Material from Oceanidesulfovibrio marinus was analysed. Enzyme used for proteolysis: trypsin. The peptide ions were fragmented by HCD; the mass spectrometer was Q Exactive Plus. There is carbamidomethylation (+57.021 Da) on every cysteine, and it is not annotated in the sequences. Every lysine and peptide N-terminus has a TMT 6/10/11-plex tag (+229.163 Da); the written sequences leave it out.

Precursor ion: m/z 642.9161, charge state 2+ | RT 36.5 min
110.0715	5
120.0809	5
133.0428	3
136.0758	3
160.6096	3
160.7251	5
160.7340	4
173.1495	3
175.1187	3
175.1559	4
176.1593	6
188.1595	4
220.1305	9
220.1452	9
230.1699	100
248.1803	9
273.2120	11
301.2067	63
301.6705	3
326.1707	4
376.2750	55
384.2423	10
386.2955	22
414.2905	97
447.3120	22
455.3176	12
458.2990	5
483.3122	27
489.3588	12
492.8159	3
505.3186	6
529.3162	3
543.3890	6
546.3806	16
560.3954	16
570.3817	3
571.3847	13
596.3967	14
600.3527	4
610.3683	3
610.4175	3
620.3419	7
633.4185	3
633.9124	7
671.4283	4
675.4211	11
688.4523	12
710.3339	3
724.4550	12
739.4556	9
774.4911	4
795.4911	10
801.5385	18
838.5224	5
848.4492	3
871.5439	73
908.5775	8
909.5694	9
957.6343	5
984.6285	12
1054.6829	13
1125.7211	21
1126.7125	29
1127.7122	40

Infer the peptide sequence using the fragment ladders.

Converting the precursor at m/z 642.9161 (2+) to neutral mass gives 1283.818 Da.

Series: y; read from: C-terminus; start: water plus a proton (19.018):
y1 376.2750: +357.2572 = K(+229.16)
y2 447.3120: +71.0370 = A
y3 546.3806: +99.0686 = V
y4 675.4211: +129.0405 = E
y5 774.4911: +99.0700 = V
y6 871.5439: +97.0528 = P
y7 984.6285: +113.0846 = L/I
MH+ minus the last y ion: 300.20 = A with the terminal +229.16

b series, reading in from the N-terminus, initial value a proton (1.007):
b1 301.2067: +300.1994 = A with the terminal +229.16
b2 414.2905: +113.0838 = L/I
b4 610.4175: +196.1270 = a gap that may be P + V (this step gives no order)
b5 739.4556: +129.0381 = E
b6 838.5224: +99.0668 = V
Beyond the last b ion, up to the whole peptide (MH+, less water): 428.29 = a gap that may be A + K(+229.16) (this step gives no order)

The peptide assignment is ALPVEVAK, for which the calculated mass is 1283.822 Da. The steps do not tell L from I, so the letters chosen there are not shown by the ladders.

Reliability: 99%
Fragment assignments: y1 376.28 | y2 447.31 | y3 546.38 | y4 675.42 | y5 774.49 | y6 871.54 | y7 984.63 | y7^2+ 492.82 | b1 301.21 | b2 414.29 | b4 610.42 | b5 739.46 | b6 838.52 | a1 273.21 | a2 386.30 | precursor-18^2+ 633.91 | internal PVE 326.17 | whole tag 230.17